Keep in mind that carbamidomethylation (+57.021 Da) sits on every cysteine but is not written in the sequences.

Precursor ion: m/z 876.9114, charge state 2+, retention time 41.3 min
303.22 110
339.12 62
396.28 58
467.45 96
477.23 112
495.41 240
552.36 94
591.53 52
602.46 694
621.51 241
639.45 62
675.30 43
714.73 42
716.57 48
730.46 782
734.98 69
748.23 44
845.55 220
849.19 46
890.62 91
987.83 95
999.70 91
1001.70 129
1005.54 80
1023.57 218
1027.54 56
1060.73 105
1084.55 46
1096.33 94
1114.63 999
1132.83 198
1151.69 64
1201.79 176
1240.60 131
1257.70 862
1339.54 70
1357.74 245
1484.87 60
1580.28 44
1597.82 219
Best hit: none found
Neutral mass: 1751.808 Da

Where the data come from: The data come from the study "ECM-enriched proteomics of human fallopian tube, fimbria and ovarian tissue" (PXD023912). The material is from Homo sapiens. The sample: material: fallopian tube (proximal); clinical group: healthy; extract: ECM-enriched fraction. The digest was prepared with trypsin. For these measurements the instrument was Q Exactive. Fragment tolerance: 0.5 m/z.